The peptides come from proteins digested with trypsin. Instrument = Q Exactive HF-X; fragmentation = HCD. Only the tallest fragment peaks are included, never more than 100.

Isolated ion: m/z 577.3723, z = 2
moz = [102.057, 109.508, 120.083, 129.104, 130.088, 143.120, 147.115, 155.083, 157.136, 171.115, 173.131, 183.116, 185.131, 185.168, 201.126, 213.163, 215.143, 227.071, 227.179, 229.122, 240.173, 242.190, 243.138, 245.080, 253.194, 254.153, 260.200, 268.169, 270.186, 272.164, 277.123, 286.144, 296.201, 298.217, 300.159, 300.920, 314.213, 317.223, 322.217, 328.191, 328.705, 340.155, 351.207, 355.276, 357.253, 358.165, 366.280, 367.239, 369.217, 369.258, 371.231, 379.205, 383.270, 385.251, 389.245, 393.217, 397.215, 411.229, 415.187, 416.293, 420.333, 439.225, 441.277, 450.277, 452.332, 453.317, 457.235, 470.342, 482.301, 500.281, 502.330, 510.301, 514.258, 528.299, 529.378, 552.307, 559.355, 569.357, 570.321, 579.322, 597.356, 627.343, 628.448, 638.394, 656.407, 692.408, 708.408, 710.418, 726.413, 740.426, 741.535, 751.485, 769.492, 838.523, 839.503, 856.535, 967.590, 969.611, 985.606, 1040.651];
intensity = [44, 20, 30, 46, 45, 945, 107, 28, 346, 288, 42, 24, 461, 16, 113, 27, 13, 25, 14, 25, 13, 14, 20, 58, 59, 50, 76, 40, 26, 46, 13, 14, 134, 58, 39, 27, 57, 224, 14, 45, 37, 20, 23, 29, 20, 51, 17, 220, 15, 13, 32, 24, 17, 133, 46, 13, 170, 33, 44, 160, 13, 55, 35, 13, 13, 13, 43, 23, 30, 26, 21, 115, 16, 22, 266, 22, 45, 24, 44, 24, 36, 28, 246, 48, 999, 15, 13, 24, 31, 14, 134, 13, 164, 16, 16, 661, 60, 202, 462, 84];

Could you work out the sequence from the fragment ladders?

The precursor ion (m/z 577.3723, charge 2+) has a neutral mass of 1152.730 Da.

With water plus a proton (19.018) as the starting point, the y ladder from the C-terminus reads:
y1 147.115: +128.097 = K
y2 260.200: +113.085 = L/I
y3 389.245: +129.045 = E
y4 502.330: +113.085 = L/I
y5 559.355: +57.025 = G
y6 656.407: +97.052 = P
y7 769.492: +113.085 = L/I
y9 969.611: +200.119 = perhaps L/I + S, or T + V (order unknown)
y10 1040.651: +71.040 = A
Last y -> MH+ (whole peptide): 113.09 = L/I

b series, read from the N-terminus, beginning at a proton (1.007):
b2 185.131: +184.124 = perhaps A + L/I (order unknown)
b3 298.217: +113.086 = L/I
b4 385.251: +87.034 = S

It matches LAISLPGLELK, which is 1152.712 Da by calculation. The steps do not tell L from I, so the letters chosen there are not shown by the ladders.

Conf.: 0.99
Assignments: E immonium = 102.057; y1-H2O = 129.104; y1-NH3 = 130.088; y1 = 147.115; a2 = 157.136; b2 = 185.131; y2-H2O = 242.190; int AIS-H2O = 254.153; y2 = 260.200; int LPG = 268.169; int AIS = 272.164; int ISL-H2O = 296.201; b3 = 298.217; int ISL = 314.213; y6++ = 328.705; a4 = 357.253; b4-H2O = 367.239; y3-H2O = 371.231; b4 = 385.251; y3 = 389.245; int PGLE = 397.215; y4 = 502.330; int PGLEL = 510.301; y5 = 559.355; y6-H2O = 638.394; y6 = 656.407; y7-H2O = 751.485; y7 = 769.492; y8-H2O = 838.523; y8-NH3 = 839.503; y9 = 969.611; y10 = 1040.651
Probably co-isolated: GIEDLVLVGIK (2+), giving b2 = 171.115; b3 = 300.159; y3 = 317.223; b4 = 415.187; y4 = 416.293; y5 = 529.378; b6 = 627.343; y6 = 628.448; b7 = 740.426; y7 = 741.535; y9 = 985.606